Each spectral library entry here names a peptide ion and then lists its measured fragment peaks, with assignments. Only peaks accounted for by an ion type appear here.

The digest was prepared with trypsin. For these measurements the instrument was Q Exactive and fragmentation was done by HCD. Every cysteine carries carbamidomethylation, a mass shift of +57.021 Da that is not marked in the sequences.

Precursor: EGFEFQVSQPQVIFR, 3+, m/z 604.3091
158.093 47 y1-NH3
175.119 258 y1
187.072 50 b2
316.127 60 b3-H2O
322.187 90 y2
325.186 51 int PQV
334.140 69 b3
371.717 46 y6-NH3++
380.229 355 y6++
435.273 143 y3
445.170 144 b4-H2O
463.182 80 b4
534.342 200 y4
592.235 73 b5-H2O
610.248 61 b5
662.400 121 y5
738.307 121 b6
742.424 53 y6-NH3
759.451 999 y6
819.370 50 b7-H2O
870.480 45 y7-NH3
887.511 58 y7
974.546 125 y8
Confidence in the match: high, 99%

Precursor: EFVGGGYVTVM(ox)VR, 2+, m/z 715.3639
120.081 560 F immonium
136.076 466 Y immonium
175.119 640 y1
249.123 999 a2
259.108 145 b2-H2O
277.118 622 b2
358.174 111 b3-H2O
621.337 493 y5
720.410 320 y6
883.463 108 y7
933.516 149 y9-CH4SO
940.492 179 y8
997.517 260 y9
1054.534 629 y10
1153.603 141 y11
Confidence in the match: high, 99%

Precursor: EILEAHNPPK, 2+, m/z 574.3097
84.046 23 E-H2O immonium
84.081 73 K-NH3 immonium
86.097 572 L/I immonium
102.055 101 a1
110.072 100 H immonium
129.103 155 y1-H2O
147.113 104 y1
212.103 121 int NP
215.139 999 a2
225.123 84 b2-H2O
226.154 28 y2-H2O
243.134 553 b2
244.165 202 y2
252.108 36 int HN
314.169 64 int LEA
323.208 38 y3-H2O
338.207 119 b3-H2O
341.218 699 y3
356.219 85 b3
396.703 67 y7++
452.188 116 int EAHN
453.244 240 y8++
455.263 184 y4
509.787 30 y9++
565.302 340 precursor-H2O++
592.318 131 y5
663.356 300 y6
675.350 24 b6-H2O
774.385 29 y7-H2O
789.392 137 b7-H2O
792.399 330 y7
807.393 40 b7
905.483 413 y8
Confidence in the match: high, 99%